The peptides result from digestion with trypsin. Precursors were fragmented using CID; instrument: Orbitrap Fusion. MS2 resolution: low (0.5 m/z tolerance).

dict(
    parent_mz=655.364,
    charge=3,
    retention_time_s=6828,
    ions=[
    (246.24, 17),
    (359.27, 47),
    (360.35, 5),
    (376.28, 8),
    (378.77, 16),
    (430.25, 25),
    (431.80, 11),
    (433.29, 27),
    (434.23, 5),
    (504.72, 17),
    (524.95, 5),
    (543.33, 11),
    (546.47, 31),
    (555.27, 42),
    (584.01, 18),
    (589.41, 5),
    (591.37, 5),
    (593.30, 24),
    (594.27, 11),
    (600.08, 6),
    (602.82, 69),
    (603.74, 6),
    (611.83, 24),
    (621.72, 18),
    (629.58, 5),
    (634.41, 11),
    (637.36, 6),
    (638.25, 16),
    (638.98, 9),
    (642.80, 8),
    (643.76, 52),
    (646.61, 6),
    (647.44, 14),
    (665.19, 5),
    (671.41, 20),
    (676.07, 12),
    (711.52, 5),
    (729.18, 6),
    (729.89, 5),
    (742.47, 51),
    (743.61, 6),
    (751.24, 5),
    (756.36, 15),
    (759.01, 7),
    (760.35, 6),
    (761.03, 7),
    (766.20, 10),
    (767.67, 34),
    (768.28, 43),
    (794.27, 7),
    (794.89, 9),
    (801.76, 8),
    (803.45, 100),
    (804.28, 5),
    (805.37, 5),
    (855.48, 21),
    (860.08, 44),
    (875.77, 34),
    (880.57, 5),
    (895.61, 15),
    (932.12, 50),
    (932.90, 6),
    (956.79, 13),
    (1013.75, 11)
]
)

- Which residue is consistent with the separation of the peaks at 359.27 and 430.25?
  For a gap of 70.98, the match is alanine (A), with residue mass 71.04.

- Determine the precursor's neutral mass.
  1963.070 Da, found by subtracting 1.00728 from the m/z and multiplying the difference by 3.

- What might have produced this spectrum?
  (tmt)-SNSFTNQTLAQLAIAR
How sure: high

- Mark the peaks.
  246.24 y2+ | 359.27 y3+ | 360.35 y3+ isotope | 430.25 y4+ | 504.72 b7++ | 543.33 y5+ | 546.47 b8-H2O++ | 555.27 b8++ | 600.08 y11++ | 602.82 b9-H2O++ | 611.83 b9++ | 637.36 a4+ | 647.44 b10++ or b4-H2O+ | 671.41 y6+ | 711.52 b11++ | 742.47 y7+ | 743.61 y7+ isotope | 767.67 y14++ | 768.28 b12++ | 803.45 b13++ | 855.48 y8+ | 860.08 b14++ | 880.57 b6+ | 895.61 b15++

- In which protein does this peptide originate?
  Adenosylhomocysteinase (PAPYR_7721, A0ABQ8UEP3), residues 394 to 409.

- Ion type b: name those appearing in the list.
  b6, b7, b8, b9, b11, b12, b13, b14 and b15.

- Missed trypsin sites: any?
  Missed sites: 0.

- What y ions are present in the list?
  y2, y3, y4, y5, y6, y7, y8, y11 and y14.